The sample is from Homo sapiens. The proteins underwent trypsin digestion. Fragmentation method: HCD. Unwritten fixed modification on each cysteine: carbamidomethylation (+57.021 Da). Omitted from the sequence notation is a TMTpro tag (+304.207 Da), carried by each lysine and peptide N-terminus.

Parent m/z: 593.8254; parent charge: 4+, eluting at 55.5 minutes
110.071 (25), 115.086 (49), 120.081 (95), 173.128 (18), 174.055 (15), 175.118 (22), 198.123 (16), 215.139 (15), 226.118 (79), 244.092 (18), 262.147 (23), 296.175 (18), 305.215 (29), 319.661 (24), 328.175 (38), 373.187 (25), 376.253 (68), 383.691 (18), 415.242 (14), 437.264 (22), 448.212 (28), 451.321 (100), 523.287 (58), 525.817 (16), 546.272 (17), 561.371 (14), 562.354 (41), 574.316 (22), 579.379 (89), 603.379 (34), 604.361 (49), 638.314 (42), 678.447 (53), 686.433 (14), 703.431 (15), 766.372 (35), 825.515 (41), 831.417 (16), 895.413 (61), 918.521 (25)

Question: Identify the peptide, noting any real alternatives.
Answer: AM[Oxidation]DQEITVNPQFVQK
Match probability: 99%

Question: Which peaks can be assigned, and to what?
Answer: 120.08 [Imm-F]; 198.12 [int PQ-CO]; 215.14 [int IT]; 226.12 [int PQ]; 244.09 [int DQ]; 305.22 [intact tag]; 373.19 [int PQF]; 376.25 [b1]; 451.32 [y1]; 523.29 [b2]; 525.82 [y6++]; 561.37 [y2-H2O]; 562.35 [y2-NH3]; 574.32 [b3-CH4SO]; 579.38 [y2]; 638.31 [b3]; 678.45 [y3]; 766.37 [b4]; 825.52 [y4]; 831.42 [b5-CH4SO]; 895.41 [b5]

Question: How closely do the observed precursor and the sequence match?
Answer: Since the calculated m/z is 593.8248, the error works out to +0.9 ppm.

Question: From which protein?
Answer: COP9 signalosome complex subunit 3 (COPS3, Q9UNS2), residues 392 to 406.